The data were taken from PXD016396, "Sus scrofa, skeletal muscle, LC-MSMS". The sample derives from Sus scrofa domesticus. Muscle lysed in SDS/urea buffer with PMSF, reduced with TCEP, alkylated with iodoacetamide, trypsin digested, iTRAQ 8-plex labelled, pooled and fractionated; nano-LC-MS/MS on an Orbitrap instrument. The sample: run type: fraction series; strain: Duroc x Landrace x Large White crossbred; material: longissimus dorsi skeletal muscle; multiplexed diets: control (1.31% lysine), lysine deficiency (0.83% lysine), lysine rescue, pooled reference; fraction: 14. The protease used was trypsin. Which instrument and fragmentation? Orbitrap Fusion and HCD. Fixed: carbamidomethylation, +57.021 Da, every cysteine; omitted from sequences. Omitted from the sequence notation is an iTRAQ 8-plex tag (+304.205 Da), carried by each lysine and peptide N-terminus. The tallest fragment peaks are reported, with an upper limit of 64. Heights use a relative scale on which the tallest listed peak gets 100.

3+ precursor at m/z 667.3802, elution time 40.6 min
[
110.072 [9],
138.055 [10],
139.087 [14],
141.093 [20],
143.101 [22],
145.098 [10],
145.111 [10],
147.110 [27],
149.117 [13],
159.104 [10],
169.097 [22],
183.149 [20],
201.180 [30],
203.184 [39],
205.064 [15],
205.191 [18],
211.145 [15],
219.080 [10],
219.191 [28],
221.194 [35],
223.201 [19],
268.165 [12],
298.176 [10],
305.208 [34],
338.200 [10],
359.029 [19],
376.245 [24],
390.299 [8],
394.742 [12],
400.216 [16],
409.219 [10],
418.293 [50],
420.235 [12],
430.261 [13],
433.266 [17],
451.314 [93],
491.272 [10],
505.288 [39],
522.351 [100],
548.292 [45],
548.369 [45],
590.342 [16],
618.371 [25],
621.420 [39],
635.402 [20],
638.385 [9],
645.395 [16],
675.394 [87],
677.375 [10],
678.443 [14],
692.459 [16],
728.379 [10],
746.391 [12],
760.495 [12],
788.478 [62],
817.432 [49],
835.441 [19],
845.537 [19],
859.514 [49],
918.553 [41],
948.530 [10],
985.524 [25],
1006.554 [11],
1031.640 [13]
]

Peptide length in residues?
15 residues long.

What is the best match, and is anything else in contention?
AEIGIAM(+15.99)GSGTAVAK (99%)

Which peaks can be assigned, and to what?
y1 = 451.314, y2 = 522.351, y3 = 621.420, y4 = 692.459, b1 = 376.245, b2 = 505.288, b3 = 618.371, b4 = 675.394, b5 = 788.478, b6 = 859.514, b7 = 1006.554